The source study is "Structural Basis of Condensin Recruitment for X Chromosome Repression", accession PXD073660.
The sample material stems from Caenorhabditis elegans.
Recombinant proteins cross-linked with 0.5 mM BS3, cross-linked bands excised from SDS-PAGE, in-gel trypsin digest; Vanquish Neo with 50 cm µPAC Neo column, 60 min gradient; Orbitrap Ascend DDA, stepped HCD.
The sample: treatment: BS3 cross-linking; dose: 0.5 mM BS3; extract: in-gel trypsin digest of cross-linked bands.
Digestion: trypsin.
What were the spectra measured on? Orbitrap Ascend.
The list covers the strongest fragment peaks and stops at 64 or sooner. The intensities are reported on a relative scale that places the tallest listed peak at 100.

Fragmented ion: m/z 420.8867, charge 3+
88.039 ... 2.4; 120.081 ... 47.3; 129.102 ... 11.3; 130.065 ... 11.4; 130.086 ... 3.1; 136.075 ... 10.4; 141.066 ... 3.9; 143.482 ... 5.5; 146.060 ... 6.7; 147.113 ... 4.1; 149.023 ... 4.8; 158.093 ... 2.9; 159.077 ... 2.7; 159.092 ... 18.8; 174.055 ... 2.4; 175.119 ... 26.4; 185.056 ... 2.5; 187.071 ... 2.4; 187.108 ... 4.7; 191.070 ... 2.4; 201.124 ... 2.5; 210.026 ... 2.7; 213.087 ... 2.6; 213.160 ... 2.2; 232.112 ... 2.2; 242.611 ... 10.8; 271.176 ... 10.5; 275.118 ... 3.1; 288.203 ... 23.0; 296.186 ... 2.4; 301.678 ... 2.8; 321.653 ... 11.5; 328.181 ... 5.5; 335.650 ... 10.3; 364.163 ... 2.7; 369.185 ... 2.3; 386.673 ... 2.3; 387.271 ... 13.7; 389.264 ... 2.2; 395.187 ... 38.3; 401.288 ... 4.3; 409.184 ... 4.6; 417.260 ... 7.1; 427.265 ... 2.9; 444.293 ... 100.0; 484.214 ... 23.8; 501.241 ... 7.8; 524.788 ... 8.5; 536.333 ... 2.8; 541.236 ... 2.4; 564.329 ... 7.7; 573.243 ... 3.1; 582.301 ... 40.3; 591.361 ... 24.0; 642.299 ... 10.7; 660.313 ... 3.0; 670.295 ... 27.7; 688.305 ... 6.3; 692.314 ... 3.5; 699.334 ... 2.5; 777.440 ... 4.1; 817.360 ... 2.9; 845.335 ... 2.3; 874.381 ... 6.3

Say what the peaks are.
175.12 is y(1) | 288.20 is y(2) | 387.27 is y(3) | 444.29 is y(4) | 591.36 is y(5) | 296.19 is y(5)^2 | 777.44 is y(6) | 524.79 is y(8)^2 | 582.30 is y(9)^2 | 213.09 is b(2) | 369.19 is b(3) | 484.21 is b(4) | 242.61 is b(4)^2 | 670.30 is b(5) | 335.65 is b(5)^2 | 817.36 is b(6) | 409.18 is b(6)^2 | 874.38 is b(7) | 158.09 is y(1)-NH3 | 271.18 is y(2)-NH3 | 427.27 is y(4)-NH3 | 642.30 is a(5) | 213.16 is int. VI | 573.24 is int. DRDW | 88.04 is immonium D | 120.08 is immonium F | 159.09 is immonium W

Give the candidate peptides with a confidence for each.
PDRDWFGVIR (99%)